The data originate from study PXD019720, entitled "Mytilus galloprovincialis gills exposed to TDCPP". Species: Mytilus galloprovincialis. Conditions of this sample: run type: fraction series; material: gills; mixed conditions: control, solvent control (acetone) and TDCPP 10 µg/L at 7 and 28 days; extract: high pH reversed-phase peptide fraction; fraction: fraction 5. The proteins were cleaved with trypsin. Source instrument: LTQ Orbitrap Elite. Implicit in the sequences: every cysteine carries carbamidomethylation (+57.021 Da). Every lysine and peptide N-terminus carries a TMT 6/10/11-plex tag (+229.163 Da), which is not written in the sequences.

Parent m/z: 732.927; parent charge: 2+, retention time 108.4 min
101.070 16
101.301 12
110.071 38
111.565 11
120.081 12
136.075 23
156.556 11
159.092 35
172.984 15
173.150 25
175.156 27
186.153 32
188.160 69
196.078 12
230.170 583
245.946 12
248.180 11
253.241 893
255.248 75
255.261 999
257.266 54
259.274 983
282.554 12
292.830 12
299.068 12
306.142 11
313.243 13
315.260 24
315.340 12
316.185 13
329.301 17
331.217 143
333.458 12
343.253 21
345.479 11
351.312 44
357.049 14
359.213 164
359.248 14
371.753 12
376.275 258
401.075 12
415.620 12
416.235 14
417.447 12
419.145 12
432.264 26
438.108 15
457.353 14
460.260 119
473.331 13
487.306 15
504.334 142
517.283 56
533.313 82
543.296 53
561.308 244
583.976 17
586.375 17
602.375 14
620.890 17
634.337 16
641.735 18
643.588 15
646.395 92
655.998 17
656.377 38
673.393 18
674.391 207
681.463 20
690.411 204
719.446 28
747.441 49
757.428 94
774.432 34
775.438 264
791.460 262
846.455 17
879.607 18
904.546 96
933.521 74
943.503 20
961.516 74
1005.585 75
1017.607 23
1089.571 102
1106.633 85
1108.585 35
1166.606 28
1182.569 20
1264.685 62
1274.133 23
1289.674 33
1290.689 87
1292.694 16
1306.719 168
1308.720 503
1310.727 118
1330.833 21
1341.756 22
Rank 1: ETTITWQK
P(correct): 99%
Other possibilities: none found
Mods: only the fixed ones
Chemical formula: C61[13C]8H111N13[15N]2O19
Theoretical neutral mass: 1463.8390 Da
Explained intensity: 42%
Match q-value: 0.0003
Protein: Hemicentin (MGAL_10B039176, A0A8B6HCL2)
Organism: Mytilus galloprovincialis
Precursor neutral mass: 1463.839 Da
Order not shown by the fragments: none
Interpreted peaks:
376.275	y1
504.334	y2
690.411	y3
791.460	y4
904.546	y5
1005.585	y6
1106.633	y7
359.213	b1
460.260	b2
561.308	b3
674.391	b4
775.438	b5
961.516	b6
1089.571	b7
359.248	y1-17
487.306	y2-17
774.432	y4-17
543.296	b3-18
656.377	b4-18
757.428	b5-18
943.503	b6-18
331.217	a1
432.264	a2
533.313	a3
646.395	a4
747.441	a5
933.521	a6
316.185	int(TTI)
101.070	imm(Q)
159.092	imm(W)
230.170	tag ion